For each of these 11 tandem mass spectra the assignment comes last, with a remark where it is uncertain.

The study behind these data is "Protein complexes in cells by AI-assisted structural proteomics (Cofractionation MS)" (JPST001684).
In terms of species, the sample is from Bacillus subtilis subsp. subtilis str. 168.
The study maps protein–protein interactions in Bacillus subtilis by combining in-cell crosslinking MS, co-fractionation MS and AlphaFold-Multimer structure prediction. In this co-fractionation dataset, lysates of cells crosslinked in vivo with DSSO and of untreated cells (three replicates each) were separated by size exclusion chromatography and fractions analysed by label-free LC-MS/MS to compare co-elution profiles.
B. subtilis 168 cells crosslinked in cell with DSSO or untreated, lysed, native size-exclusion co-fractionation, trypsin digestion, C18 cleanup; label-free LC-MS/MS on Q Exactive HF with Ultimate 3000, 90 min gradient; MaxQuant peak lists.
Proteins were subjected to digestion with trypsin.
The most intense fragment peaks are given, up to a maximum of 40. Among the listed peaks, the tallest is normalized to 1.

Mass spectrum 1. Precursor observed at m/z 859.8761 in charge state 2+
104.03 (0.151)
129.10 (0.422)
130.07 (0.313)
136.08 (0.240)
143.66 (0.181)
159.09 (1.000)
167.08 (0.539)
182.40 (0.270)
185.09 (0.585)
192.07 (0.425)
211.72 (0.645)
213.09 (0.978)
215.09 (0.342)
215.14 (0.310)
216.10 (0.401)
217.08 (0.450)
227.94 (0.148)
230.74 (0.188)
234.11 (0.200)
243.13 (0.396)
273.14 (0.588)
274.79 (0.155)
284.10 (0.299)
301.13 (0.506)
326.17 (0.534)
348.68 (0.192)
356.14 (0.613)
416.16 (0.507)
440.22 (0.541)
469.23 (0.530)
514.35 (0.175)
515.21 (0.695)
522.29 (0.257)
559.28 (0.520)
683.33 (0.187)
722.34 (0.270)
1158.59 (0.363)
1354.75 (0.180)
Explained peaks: Imm-Y = 136.08 | a2+ = 215.14 | y2-H2O+ = 216.10 | y2-NH3+ = 217.08 | y2+ = 234.11 | b2+ = 243.13 | y5+ = 559.28 | y6+ = 722.34
Proposed sequence: IEESDM[+15.9949]YLYPDLNT
Confidence: 90%
Monoisotopic mass: 1717.7393 Da
Precursor error: -1.0 ppm
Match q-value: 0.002
Protein's organism: Bacillus subtilis
Measured neutral mass: 1717.738 Da

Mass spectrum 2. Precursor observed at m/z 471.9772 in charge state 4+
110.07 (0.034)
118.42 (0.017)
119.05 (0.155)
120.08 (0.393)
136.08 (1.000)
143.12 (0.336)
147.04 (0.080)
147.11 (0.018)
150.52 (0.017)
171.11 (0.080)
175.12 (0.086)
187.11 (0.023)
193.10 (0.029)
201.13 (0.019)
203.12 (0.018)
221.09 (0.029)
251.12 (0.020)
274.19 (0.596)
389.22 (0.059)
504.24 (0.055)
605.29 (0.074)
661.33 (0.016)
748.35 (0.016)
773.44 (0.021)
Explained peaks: Imm-H = 110.07 | Imm-F = 120.08 | Imm-Y = 136.08 | internal GI-CO = 143.12 | internal GI = 171.11 | y1+ = 175.12 | a2+ = 193.10 | b2+ = 221.09 | y2+ = 274.19 | y3+ = 389.22 | y4+ = 504.24 | y5+ = 605.29 | y10++ = 661.33
Proposed sequence: YGIDDIRHFYTN[+0.9840]DVR
Confidence: 98%
Monoisotopic mass: 1883.8802 Da
Precursor error: -0.3 ppm
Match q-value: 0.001
Protein's organism: Bacillus subtilis
Measured neutral mass: 1883.880 Da

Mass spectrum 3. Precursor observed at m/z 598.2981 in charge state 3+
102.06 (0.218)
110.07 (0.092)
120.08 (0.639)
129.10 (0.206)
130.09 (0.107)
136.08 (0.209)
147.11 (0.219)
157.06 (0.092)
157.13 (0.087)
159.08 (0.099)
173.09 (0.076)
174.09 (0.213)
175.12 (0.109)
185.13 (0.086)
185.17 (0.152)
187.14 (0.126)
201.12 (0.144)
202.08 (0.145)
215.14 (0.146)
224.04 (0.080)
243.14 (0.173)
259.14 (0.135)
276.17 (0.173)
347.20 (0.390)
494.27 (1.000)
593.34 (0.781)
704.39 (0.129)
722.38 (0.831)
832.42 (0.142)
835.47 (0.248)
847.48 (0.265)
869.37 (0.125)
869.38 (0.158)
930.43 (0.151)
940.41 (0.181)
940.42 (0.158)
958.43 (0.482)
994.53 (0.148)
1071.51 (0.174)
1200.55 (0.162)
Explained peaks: a1+ = 102.06 | Imm-F = 120.08 | internal AL-CO = 157.13 | a2+ = 159.08 | internal TA = 173.09 | internal AL = 185.13 | internal LE-CO = 215.14 | internal LE = 243.14 | y2-NH3+ = 259.14 | y2+ = 276.17 | y3+ = 347.20 | y4+ = 494.27 | y5+ = 593.34 | y6+ = 722.38 | y15++ = 832.42 | y7+ = 835.47 | b8-H2O+ = 869.38 | a9+ = 930.43 | b9-H2O+ = 940.41 | b9+ = 958.43 | b10+ = 1071.51 | b11+ = 1200.55
Proposed sequence: EGNERAETALEVFASR[+14.0157]
Confidence: 25%
Measured neutral mass: 1791.872 Da

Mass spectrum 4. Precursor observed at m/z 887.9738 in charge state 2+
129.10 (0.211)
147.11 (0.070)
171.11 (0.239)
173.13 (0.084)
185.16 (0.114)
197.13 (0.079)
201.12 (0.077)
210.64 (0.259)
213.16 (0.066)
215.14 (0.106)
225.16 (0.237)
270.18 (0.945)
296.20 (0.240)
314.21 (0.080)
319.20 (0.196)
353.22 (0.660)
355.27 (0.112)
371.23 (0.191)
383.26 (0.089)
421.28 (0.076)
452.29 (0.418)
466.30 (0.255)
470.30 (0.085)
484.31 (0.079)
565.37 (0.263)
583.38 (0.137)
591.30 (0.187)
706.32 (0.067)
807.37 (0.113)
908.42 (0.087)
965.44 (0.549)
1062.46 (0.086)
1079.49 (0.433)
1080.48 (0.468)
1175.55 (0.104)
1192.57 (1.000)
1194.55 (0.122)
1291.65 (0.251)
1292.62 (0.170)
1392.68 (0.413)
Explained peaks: y1-H2O+ = 129.10 | y1+ = 147.11 | b2+ = 171.11 | internal VL-CO = 185.16 | internal LT-H2O = 197.13 | y2-NH3+ = 201.12 | internal VL = 213.16 | internal LT = 215.14 | b3+ = 270.18 | internal VLT-H2O = 296.20 | internal VLT = 314.21 | y3+ = 319.20 | a4+ = 355.27 | internal GVLT = 371.23 | b4+ = 383.26 | b5-H2O+ = 466.30 | b5+ = 484.31 | b6-H2O+ = 565.37 | b6+ = 583.38 | y5+ = 591.30 | y6+ = 706.32 | y7+ = 807.37 | y8+ = 908.42 | y9+ = 965.44 | y10-NH3+ = 1062.46 | y10+ = 1079.49 | y11-NH3+ = 1175.55 | y11+ = 1192.57 | y12+ = 1291.65 | y13+ = 1392.68
Proposed sequence: IGVLTVLNGTTDEE[+14.0157]TAK
Confidence: 45%
Alternative assignments: IGVLTVLNGTTDE[+14.0157]ETAK (45%)
These differ only in where the modification sits.
Protein's organism: Bacillus subtilis
Measured neutral mass: 1773.933 Da

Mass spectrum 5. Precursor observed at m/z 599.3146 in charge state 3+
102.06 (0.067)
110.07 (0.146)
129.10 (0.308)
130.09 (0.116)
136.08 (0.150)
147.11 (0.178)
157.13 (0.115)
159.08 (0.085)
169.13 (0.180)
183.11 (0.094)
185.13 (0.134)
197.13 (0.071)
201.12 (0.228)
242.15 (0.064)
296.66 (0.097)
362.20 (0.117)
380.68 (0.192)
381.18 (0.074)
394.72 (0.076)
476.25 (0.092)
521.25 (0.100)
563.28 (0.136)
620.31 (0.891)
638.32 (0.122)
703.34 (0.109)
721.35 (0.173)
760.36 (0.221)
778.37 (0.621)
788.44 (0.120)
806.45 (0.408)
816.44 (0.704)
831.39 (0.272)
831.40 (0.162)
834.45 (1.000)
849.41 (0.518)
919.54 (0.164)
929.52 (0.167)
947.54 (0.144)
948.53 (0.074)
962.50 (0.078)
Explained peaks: a1+ = 102.06 | y1-H2O+ = 129.10 | y1-NH3+ = 130.09 | y1+ = 147.11 | internal IA-CO = 157.13 | internal GT = 159.08 | internal VP-CO = 169.13 | internal IA = 185.13 | internal VP = 197.13 | a2+ = 201.12 | internal IAG = 242.15 | y3+ = 362.20 | y8-H2O++ = 380.68 | y8-NH3++ = 381.18 | y4+ = 476.25 | b5-H2O+ = 521.25 | y5+ = 563.28 | b6+ = 638.32 | y7-H2O+ = 703.34 | y7+ = 721.35 | y8-H2O+ = 760.36 | y8+ = 778.37 | a8+ = 806.45 | b8-H2O+ = 816.44 | y9-H2O+ = 831.40 | b8+ = 834.45 | y9+ = 849.41 | a9+ = 919.54 | b9-H2O+ = 929.52 | b9+ = 947.54 | y10+ = 962.50
Proposed sequence: EVN[-17.0265]GRVPVIAGTGSNNTK
Confidence: 70%
Measured neutral mass: 1794.922 Da

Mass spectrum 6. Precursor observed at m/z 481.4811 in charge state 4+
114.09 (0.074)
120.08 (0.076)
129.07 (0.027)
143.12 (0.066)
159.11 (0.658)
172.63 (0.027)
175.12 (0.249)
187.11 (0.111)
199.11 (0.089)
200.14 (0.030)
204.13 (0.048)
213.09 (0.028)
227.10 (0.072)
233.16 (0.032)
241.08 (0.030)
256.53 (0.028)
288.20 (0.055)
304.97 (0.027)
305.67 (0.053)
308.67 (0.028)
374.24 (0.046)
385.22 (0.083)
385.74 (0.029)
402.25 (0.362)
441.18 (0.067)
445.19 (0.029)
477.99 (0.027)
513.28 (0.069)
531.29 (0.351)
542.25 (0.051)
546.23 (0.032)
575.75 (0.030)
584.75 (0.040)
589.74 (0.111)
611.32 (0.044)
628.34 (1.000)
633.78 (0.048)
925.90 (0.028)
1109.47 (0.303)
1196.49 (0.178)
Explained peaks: a2+ = 159.11 | y1+ = 175.12 | b2+ = 187.11 | internal PE-CO = 199.11 | internal PE = 227.10 | y2+ = 288.20 | y5-H2O++ = 305.67 | y3-NH3+ = 385.22 | y3+ = 402.25 | b4+ = 445.19 | y4-H2O+ = 513.28 | y4+ = 531.29 | y10-NH3++ = 589.74 | y5-NH3+ = 611.32 | y5+ = 628.34 | y11++ = 633.78 | b10+ = 1109.47 | b11+ = 1196.49
Proposed sequence: SVEELVADLDSVPENIR plus a calcium ion in place of two protons (+37.947 Da), site not determined
Confidence: 90%
Protein's organism: Bacillus subtilis
Measured neutral mass: 1921.895 Da

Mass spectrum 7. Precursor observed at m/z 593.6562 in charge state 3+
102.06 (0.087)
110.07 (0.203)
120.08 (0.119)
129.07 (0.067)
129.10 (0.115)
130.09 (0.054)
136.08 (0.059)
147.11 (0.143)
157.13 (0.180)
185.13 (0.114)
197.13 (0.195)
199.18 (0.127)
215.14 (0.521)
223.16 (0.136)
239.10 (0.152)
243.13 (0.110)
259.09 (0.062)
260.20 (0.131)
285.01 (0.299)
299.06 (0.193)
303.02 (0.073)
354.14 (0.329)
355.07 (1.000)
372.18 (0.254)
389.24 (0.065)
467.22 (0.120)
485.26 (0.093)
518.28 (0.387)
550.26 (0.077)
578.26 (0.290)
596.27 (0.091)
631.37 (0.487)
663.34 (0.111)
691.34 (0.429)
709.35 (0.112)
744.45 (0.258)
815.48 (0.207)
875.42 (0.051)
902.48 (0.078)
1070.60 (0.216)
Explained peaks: no assignments
Proposed sequence: not identified
Measured neutral mass: 1777.947 Da

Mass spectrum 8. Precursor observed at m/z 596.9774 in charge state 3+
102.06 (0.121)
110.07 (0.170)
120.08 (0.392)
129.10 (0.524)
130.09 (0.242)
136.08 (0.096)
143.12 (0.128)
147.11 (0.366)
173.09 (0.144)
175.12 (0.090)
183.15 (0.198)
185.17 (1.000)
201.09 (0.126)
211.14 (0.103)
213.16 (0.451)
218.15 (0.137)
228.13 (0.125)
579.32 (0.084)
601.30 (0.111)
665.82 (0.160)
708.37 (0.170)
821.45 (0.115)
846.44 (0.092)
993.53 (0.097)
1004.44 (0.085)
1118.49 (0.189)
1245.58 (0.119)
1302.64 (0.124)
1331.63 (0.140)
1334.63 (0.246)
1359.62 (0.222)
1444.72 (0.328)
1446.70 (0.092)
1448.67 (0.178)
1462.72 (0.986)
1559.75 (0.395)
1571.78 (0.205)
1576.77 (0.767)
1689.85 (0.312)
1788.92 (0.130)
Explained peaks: Imm-E = 102.06 | y1-H2O+ = 129.10 | y1-NH3+ = 130.09 | y1+ = 147.11 | internal PI-CO = 183.15 | a2+ = 185.17 | internal PI = 211.14 | b2+ = 213.16 | y2+ = 218.15 | internal LN = 228.13 | y13-H2O+ = 1444.72 | y13+ = 1462.72 | y14-NH3+ = 1559.75 | b14+ = 1571.78 | y14+ = 1576.77 | y15+ = 1689.85 | precursor+ = 1788.92
Proposed sequence: VLNPIVIGNENEIQAK + a calcium ion in place of two protons (+37.947 Da) (site open)
Confidence: 40%
Measured neutral mass: 1787.910 Da

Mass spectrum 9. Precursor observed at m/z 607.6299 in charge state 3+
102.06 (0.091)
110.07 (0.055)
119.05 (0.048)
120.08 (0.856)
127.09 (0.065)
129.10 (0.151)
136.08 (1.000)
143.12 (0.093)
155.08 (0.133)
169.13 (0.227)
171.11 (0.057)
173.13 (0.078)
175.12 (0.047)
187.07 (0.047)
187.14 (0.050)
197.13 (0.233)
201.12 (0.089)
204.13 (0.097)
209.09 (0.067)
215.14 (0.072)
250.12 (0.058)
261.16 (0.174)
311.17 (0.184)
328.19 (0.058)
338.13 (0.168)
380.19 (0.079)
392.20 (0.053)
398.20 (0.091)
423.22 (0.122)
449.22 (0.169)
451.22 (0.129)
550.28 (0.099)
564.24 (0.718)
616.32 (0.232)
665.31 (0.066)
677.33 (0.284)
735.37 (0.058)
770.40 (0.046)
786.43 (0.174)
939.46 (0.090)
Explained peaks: a1+ = 102.06 | y1-H2O+ = 129.10 | Imm-Y = 136.08 | y2+ = 204.13 | b2-H2O+ = 209.09 | y3+ = 261.16 | internal IVD = 328.19 | b3-H2O+ = 338.13 | y4+ = 392.20 | y5+ = 449.22 | b4-H2O+ = 451.22 | b5-H2O+ = 550.28 | y6+ = 564.24 | b6-H2O+ = 665.31 | y7+ = 677.33
Proposed sequence: EPEIVDLANYIN[+0.9840]GMGGK
Confidence: 90%
Monoisotopic mass: 1819.8662 Da
Precursor error: +0.9 ppm
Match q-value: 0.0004
Protein's organism: Bacillus subtilis
Measured neutral mass: 1819.868 Da

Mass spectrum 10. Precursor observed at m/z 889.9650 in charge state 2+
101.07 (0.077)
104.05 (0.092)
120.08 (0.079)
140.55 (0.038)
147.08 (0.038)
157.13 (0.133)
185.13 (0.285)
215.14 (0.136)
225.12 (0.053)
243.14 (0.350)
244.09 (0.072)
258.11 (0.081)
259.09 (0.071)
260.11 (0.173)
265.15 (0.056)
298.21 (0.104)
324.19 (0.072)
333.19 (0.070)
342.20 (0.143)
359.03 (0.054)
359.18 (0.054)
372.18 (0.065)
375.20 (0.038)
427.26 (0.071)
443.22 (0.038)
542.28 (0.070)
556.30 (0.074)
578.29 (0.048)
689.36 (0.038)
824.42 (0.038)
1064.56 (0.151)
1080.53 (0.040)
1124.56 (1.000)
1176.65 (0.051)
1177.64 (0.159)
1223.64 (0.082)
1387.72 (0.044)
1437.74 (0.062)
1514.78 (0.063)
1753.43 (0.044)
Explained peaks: Imm-Q = 101.07 | Imm-F = 120.08 | a2+ = 157.13 | b2+ = 185.13 | internal LE-CO = 215.14 | internal LE-H2O = 225.12 | internal LE = 243.14 | internal EQ = 258.11 | internal EE = 259.09 | y2+ = 265.15 | b3+ = 298.21 | internal LEE = 372.18 | b4+ = 427.26 | b5+ = 556.30 | y10+ = 1124.56 | y11+ = 1223.64 | b14+ = 1514.78
Proposed sequence: ALLEEVPGVVEVEQVF with a sodium ion in place of a proton (+21.982 Da) (unlocalised)
Confidence: 40%
Measured neutral mass: 1777.915 Da

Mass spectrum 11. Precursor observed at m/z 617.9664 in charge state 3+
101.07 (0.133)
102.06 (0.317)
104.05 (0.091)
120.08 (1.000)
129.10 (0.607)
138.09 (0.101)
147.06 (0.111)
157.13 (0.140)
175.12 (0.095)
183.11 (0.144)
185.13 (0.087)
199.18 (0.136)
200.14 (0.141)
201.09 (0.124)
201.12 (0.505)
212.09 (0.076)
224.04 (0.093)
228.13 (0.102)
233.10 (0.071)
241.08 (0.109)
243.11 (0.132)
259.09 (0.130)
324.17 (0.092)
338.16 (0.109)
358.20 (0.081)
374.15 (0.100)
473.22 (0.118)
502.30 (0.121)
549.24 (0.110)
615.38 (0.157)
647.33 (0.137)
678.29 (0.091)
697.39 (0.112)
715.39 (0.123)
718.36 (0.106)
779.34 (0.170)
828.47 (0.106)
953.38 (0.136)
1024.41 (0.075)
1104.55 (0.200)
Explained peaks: Imm-E = 102.06 | Imm-M = 104.05 | y1+ = 175.12 | b6++ = 358.20 | y4+ = 549.24 | y5+ = 678.29 | b6-H2O+ = 697.39 | b6+ = 715.39 | y6+ = 779.34 | b7+ = 828.47 | y7+ = 953.38 | y8+ = 1024.41
Proposed sequence: MRVNITLAC[+71.0371]TEC[+71.0371]GE[+14.0157]R
Confidence: 35%
Measured neutral mass: 1850.877 Da